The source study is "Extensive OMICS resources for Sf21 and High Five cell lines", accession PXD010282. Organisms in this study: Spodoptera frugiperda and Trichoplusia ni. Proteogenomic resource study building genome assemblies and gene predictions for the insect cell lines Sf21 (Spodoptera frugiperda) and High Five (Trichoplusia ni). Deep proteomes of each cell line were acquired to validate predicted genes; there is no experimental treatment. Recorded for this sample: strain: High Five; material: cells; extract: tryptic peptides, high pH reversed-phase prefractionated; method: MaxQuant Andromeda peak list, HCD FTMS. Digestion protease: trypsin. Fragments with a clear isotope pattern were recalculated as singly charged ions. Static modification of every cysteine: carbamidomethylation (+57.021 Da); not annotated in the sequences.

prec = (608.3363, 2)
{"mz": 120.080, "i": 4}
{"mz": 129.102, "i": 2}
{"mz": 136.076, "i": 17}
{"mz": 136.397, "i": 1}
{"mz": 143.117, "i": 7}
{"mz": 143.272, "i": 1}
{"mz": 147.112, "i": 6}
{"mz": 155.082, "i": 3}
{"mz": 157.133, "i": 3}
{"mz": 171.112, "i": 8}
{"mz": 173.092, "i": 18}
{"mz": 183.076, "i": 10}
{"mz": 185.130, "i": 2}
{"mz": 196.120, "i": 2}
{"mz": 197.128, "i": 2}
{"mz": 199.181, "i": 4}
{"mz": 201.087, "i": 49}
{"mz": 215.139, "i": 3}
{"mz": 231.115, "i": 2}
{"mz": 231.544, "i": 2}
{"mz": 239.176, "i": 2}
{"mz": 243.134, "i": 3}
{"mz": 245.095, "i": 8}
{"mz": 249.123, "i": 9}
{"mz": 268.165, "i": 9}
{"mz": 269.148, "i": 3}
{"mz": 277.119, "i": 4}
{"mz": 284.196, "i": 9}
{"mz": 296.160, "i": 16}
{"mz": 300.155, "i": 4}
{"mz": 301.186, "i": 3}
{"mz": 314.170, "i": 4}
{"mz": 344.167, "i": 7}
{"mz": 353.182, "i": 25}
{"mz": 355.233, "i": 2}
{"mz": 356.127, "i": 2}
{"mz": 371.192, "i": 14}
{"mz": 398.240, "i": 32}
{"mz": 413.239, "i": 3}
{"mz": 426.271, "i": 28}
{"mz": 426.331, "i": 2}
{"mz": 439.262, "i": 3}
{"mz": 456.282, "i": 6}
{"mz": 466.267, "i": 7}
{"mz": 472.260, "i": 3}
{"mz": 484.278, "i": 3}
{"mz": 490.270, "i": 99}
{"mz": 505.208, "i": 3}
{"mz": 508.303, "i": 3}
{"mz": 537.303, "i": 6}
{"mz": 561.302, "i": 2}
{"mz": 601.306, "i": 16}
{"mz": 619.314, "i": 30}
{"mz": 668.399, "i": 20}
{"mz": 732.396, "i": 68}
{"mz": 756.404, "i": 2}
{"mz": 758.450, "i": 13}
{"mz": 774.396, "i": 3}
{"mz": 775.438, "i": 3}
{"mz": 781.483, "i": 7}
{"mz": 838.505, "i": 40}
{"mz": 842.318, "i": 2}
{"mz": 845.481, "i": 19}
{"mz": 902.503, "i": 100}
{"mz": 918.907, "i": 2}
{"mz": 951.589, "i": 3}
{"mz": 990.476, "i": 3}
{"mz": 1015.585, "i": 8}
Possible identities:
* EAIGLLEPM[Oxidation]VK	99%
Mods: oxidation on M9; Monoisotopic mass: 1214.6581 Da; Bonds covered: 7 of 10; Protein's organism: Spodoptera frugiperda
Ion assignments: [(147.112, "y1"), (490.270, "y4"), (619.314, "y5"), (732.396, "y6"), (845.481, "y7"), (902.503, "y8"), (1015.585, "y9"), (201.087, "b2"), (314.170, "b3"), (371.192, "b4"), (484.278, "b5"), (129.102, "y1-H2O"), (426.271, "y4-CH4SO"), (472.260, "y4-H2O"), (601.306, "y5-H2O"), (668.399, "y6-CH4SO"), (781.483, "y7-CH4SO"), (838.505, "y8-CH4SO"), (951.589, "y9-CH4SO"), (183.076, "b2-H2O"), (296.160, "b3-H2O"), (353.182, "b4-H2O"), (466.267, "b5-H2O"), (173.092, "a2"), (456.282, "a5"), (143.117, "internal IG-CO"), (157.133, "internal AI-CO"), (171.112, "internal IG"), (185.130, "internal AI"), (215.139, "internal LE-CO"), (243.134, "internal LE"), (245.095, "internal PM[Oxidation]"), (284.196, "internal IGL"), (344.167, "internal PM[Oxidation]V"), (355.233, "internal AIGL"), (413.239, "internal GLLE")]